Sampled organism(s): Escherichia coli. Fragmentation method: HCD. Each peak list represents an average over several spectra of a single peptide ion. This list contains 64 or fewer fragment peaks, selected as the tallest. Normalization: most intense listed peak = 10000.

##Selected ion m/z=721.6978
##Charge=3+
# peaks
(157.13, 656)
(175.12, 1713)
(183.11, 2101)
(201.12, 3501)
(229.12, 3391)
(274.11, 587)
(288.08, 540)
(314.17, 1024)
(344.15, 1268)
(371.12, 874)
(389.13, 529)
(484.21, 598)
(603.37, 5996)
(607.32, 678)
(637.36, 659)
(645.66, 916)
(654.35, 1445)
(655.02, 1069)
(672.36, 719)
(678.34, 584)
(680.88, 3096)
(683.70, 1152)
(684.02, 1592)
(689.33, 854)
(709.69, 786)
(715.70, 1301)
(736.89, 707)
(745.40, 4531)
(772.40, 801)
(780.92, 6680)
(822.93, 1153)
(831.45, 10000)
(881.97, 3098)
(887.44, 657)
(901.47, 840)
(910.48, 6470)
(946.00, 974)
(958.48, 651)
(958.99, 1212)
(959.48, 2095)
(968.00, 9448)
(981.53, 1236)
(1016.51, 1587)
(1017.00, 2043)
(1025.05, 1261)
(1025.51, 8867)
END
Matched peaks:
y1 175.12
a2 201.12
b2 229.12
DGT internal 274.11
DDG internal 288.08
b3 344.15
DDGT internal 389.13
b5-H2O 484.21
y5 603.37
y17^3+ 607.32
y11^2+ 637.36
y18^3+ 645.66
y12^2+ 680.88
precursor-H2O^3+ 715.70
y13-NH3^2+ 736.89
y13^2+ 745.40
y14-NH3^2+ 772.40
y14^2+ 780.92
y15-NH3^2+ 822.93
y15^2+ 831.45
y16^2+ 881.97
y17-H2O^2+ 901.47
y17^2+ 910.48
y18-H2O^2+ 958.99
y18-NH3^2+ 959.48
y18^2+ 968.00
y19-H2O^2+ 1016.51
y19-NH3^2+ 1017.00
y19^2+ 1025.51
Putative IDs:
#1 LDDGTTAESTRNNGKPALFR, 0.99
Modified residues: none | Explained intensity: 83% | Backbone bonds with an ion: 11 of 19 | Protein: FKBP-type 16 kDa peptidyl-prolyl cis-trans isomerase (fkpB, P0AEM0) | Position in protein: 19-38 | Taxon: Escherichia coli